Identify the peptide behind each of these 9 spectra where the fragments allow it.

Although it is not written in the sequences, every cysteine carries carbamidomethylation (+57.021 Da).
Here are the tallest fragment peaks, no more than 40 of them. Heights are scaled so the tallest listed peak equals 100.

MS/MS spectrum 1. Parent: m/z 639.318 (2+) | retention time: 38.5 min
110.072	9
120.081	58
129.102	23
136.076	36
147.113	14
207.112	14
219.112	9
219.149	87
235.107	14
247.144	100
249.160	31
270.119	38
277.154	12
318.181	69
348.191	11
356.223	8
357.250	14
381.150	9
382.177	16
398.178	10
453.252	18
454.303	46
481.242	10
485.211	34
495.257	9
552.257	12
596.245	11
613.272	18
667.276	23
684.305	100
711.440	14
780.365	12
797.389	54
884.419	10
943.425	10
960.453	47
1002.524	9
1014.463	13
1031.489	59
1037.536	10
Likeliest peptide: VFAYIAQSQHN (confident)
Protein match: Low density lipoprotein receptor adapter protein 1 (LDLRAP1, Q5SW96)
What each peak is:
110.072	9	H immonium
120.081	58	F immonium
129.102	23	none
136.076	36	Y immonium
147.113	14	none
207.112	14	int. AY-CO
219.112	9	int. FA
219.149	87	a2+
235.107	14	int. AY
247.144	100	b2+
249.160	31	int. YI-CO
270.119	38	y2+
277.154	12	int. YI
318.181	69	b3+
348.191	11	int. AYI
356.223	8	none
357.250	14	none
381.150	9	y3-NH3+
382.177	16	int. FAY
398.178	10	y3+
453.252	18	a4+
454.303	46	none
481.242	10	b4+
485.211	34	y4+
495.257	9	int. FAYI
552.257	12	none
596.245	11	y5-NH3+
613.272	18	y5+
667.276	23	y6-NH3+
684.305	100	y6+
711.440	14	none
780.365	12	y7-NH3+
797.389	54	y7+
884.419	10	none
943.425	10	y8-NH3+
960.453	47	y8+
1002.524	9	none
1014.463	13	y9-NH3+
1031.489	59	y9+
1037.536	10	none

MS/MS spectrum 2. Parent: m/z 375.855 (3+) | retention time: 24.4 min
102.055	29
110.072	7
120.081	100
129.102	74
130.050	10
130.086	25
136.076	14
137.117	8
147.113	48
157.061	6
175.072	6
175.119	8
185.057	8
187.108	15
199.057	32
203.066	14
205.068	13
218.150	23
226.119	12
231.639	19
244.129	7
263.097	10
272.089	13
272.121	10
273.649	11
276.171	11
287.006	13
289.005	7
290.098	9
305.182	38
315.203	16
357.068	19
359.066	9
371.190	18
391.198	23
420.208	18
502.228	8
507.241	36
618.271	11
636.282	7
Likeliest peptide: FKDVESDSAK (confident)
Protein match: Protein disulfide-isomerase (P4HB, P07237)
What each peak is:
102.055	29	E immonium
110.072	7	none
120.081	100	F immonium
129.102	74	y1-H2O+
130.050	10	none
130.086	25	y1-NH3+
136.076	14	none
137.117	8	none
147.113	48	y1+
157.061	6	none
175.072	6	int. SD-CO
175.119	8	none
185.057	8	int. SD-H2O
187.108	15	none
199.057	32	none
203.066	14	int. SD
205.068	13	none
218.150	23	y2+
226.119	12	none
231.639	19	none
244.129	7	int. KD
263.097	10	none
272.089	13	int. SDS-H2O
272.121	10	none
273.649	11	none
276.171	11	b2+
287.006	13	none
289.005	7	none
290.098	9	int. SDS
305.182	38	y3+
315.203	16	none
357.068	19	none
359.066	9	none
371.190	18	none
391.198	23	b3+
420.208	18	y4+
502.228	8	none
507.241	36	y5+
618.271	11	y6-H2O+
636.282	7	y6+

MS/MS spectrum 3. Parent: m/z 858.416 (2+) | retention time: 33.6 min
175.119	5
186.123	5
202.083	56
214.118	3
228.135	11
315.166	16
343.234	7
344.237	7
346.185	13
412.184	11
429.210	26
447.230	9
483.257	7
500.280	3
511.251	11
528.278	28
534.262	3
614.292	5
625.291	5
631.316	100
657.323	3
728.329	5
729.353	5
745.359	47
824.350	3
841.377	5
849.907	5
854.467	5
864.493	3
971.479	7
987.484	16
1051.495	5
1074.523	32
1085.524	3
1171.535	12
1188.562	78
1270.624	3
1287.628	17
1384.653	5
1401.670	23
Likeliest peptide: SNINVNSELNPSTGNR (confident)
Protein match: Sister chromatid cohesion protein PDS5 homolog A (PDS5A, Q29RF7)
What each peak is:
175.119	5	y1+
186.123	5	int. NV-CO
202.083	56	b2+
214.118	3	int. NV
228.135	11	int. NI
315.166	16	b3+
343.234	7	none
344.237	7	none
346.185	13	y3+
412.184	11	b4-NH3+
429.210	26	b4+
447.230	9	y4+
483.257	7	none
500.280	3	a5+
511.251	11	b5-NH3+
528.278	28	b5+
534.262	3	y5+
614.292	5	y6-NH3+
625.291	5	b6-NH3+
631.316	100	y6+
657.323	3	none
728.329	5	y7-NH3+
729.353	5	b7+
745.359	47	y7+
824.350	3	none
841.377	5	b8-NH3+
849.907	5	precursor-NH3++
854.467	5	none
864.493	3	none
971.479	7	b9+
987.484	16	y9+
1051.495	5	none
1074.523	32	y10+
1085.524	3	b10+
1171.535	12	y11-NH3+
1188.562	78	y11+
1270.624	3	none
1287.628	17	y12+
1384.653	5	y13-NH3+
1401.670	23	y13+

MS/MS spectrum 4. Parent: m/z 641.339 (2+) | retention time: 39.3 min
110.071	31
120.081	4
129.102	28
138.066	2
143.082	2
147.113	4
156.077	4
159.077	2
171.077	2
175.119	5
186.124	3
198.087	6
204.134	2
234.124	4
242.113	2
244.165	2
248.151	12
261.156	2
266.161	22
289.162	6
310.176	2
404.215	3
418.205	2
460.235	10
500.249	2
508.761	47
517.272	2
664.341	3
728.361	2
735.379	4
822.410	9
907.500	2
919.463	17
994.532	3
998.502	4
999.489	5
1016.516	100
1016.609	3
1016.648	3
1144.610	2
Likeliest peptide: HKPPSAFVEGGR (confident)
Protein match: AP-1 complex subunit beta-1 (AP1B1, Q10567)
What each peak is:
110.071	31	H immonium
120.081	4	F immonium
129.102	28	none
138.066	2	none
143.082	2	none
147.113	4	none
156.077	4	none
159.077	2	int. SA
171.077	2	none
175.119	5	y1+
186.124	3	none
198.087	6	none
204.134	2	none
234.124	4	none
242.113	2	none
244.165	2	none
248.151	12	b2-H2O+
261.156	2	none
266.161	22	b2+
289.162	6	y3+
310.176	2	none
404.215	3	none
418.205	2	y4+
460.235	10	y9++
500.249	2	y5-NH3+
508.761	47	y10++
517.272	2	y5+
664.341	3	y6+
728.361	2	none
735.379	4	y7+
822.410	9	y8+
907.500	2	none
919.463	17	y9+
994.532	3	none
998.502	4	y10-H2O+
999.489	5	y10-NH3+
1016.516	100	y10+
1016.609	3	none
1016.648	3	none
1144.610	2	y11+

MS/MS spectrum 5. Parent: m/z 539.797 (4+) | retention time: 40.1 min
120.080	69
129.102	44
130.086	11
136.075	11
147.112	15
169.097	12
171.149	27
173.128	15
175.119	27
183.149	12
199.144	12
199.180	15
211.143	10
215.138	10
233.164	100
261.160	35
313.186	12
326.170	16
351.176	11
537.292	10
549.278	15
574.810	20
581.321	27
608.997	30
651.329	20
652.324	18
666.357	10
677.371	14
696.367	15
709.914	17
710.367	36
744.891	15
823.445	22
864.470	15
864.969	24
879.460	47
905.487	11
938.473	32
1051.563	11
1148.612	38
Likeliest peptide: FIAPSGHGLKPLDIEFMKR (confident)
Protein match: Septin-7 (SEPTIN7, Q16181)
What each peak is:
120.080	69	F immonium
129.102	44	none
130.086	11	none
136.075	11	none
147.112	15	none
169.097	12	int. AP
171.149	27	none
173.128	15	none
175.119	27	y1+
183.149	12	int. PL-CO
199.144	12	none
199.180	15	none
211.143	10	int. PL
215.138	10	none
233.164	100	a2+
261.160	35	b2+
313.186	12	none
326.170	16	int. PLD
351.176	11	none
537.292	10	none
549.278	15	int. PSGHGL
574.810	20	y9++
581.321	27	y4+
608.997	30	y16+++
651.329	20	none
652.324	18	none
666.357	10	none
677.371	14	none
696.367	15	none
709.914	17	none
710.367	36	b7+
744.891	15	none
823.445	22	y6+
864.470	15	y15++
864.969	24	y15++ M+1
879.460	47	none
905.487	11	none
938.473	32	y7+
1051.563	11	y8+
1148.612	38	y9+

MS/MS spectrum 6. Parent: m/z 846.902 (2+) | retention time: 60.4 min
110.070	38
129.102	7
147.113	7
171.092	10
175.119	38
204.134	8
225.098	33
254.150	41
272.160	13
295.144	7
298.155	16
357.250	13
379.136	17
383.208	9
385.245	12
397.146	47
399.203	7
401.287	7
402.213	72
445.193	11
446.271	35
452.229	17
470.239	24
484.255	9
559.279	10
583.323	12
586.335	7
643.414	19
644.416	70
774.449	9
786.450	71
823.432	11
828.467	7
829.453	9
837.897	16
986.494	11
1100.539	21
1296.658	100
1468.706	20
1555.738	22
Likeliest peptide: HSGDPVNYYVDTAVR (confident)
Protein match: Small ribosomal subunit protein uS3 (RPS3, P23396)
What each peak is:
110.070	38	H immonium
129.102	7	none
147.113	7	none
171.092	10	none
175.119	38	y1+
204.134	8	none
225.098	33	b2+
254.150	41	int. TAV-H2O
272.160	13	int. TAV
295.144	7	none
298.155	16	none
357.250	13	none
379.136	17	b4-H2O+
383.208	9	none
385.245	12	none
397.146	47	b4+
399.203	7	none
401.287	7	none
402.213	72	none
445.193	11	none
446.271	35	y4+
452.229	17	none
470.239	24	none
484.255	9	none
559.279	10	none
583.323	12	none
586.335	7	none
643.414	19	none
644.416	70	none
774.449	9	none
786.450	71	none
823.432	11	y7+
828.467	7	none
829.453	9	none
837.897	16	precursor-H2O++
986.494	11	y8+
1100.539	21	y9+
1296.658	100	y11+
1468.706	20	y13+
1555.738	22	y14+

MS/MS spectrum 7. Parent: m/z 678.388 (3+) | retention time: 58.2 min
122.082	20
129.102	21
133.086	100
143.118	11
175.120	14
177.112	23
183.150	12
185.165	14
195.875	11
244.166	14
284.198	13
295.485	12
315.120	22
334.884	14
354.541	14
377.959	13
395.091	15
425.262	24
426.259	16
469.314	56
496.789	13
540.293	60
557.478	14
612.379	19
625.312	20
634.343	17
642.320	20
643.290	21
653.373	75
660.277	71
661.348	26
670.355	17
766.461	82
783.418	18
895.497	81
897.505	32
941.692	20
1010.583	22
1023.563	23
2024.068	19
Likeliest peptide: KVQLPTETLQELLDLHR (confident)
What each peak is:
122.082	20	none
129.102	21	none
133.086	100	none
143.118	11	none
175.120	14	y1+
177.112	23	none
183.150	12	none
185.165	14	none
195.875	11	none
244.166	14	none
284.198	13	none
295.485	12	none
315.120	22	none
334.884	14	none
354.541	14	none
377.959	13	none
395.091	15	none
425.262	24	y3+
426.259	16	none
469.314	56	b4+
496.789	13	b9-H2O++
540.293	60	y4+
557.478	14	none
612.379	19	none
625.312	20	none
634.343	17	b11++
642.320	20	none
643.290	21	none
653.373	75	y5+
660.277	71	none
661.348	26	none
670.355	17	none
766.461	82	y6+
783.418	18	none
895.497	81	y7+
897.505	32	b8+
941.692	20	none
1010.583	22	b9+
1023.563	23	y8+
2024.068	19	none

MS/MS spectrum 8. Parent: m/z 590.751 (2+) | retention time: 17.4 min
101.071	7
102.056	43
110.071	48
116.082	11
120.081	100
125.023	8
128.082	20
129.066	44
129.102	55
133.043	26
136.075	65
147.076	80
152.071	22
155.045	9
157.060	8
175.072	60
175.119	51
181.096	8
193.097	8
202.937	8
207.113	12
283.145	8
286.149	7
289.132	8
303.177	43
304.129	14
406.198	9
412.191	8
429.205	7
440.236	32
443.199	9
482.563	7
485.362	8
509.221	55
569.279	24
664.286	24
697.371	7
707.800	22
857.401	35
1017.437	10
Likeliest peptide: YCCKEHQR (confident)
Protein match: Egl nine homolog 1 (EGLN1, Q9GZT9)
What each peak is:
101.071	7	Q immonium
102.056	43	E immonium
110.071	48	H immonium
116.082	11	none
120.081	100	none
125.023	8	none
128.082	20	none
129.066	44	none
129.102	55	none
133.043	26	C(cam) immonium
136.075	65	Y immonium
147.076	80	none
152.071	22	none
155.045	9	none
157.060	8	none
175.072	60	none
175.119	51	y1+
181.096	8	none
193.097	8	none
202.937	8	none
207.113	12	none
283.145	8	none
286.149	7	y2-NH3+
289.132	8	none
303.177	43	y2+
304.129	14	none
406.198	9	none
412.191	8	none
429.205	7	y6++
440.236	32	y3+
443.199	9	none
482.563	7	none
485.362	8	none
509.221	55	y7++
569.279	24	y4+
664.286	24	none
697.371	7	y5+
707.800	22	none
857.401	35	y6+
1017.437	10	y7+

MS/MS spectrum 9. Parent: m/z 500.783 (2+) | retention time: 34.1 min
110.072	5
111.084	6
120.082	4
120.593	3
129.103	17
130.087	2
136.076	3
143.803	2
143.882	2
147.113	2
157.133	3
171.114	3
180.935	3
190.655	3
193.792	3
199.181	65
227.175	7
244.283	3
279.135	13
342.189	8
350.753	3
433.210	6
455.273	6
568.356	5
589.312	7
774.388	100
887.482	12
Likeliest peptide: [Acetyl]-ALYRNPPK (possible)
What each peak is:
110.072	5	none
111.084	6	none
120.082	4	none
120.593	3	none
129.103	17	y1-H2O+
130.087	2	y1-NH3+
136.076	3	Y immonium
143.803	2	none
143.882	2	none
147.113	2	y1+
157.133	3	none
171.114	3	none
180.935	3	none
190.655	3	none
193.792	3	none
199.181	65	none
227.175	7	none
244.283	3	none
279.135	13	none
342.189	8	none
350.753	3	none
433.210	6	none
455.273	6	none
568.356	5	none
589.312	7	none
774.388	100	none
887.482	12	none

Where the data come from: Material from Homo sapiens was analysed. Fragmented by HCD.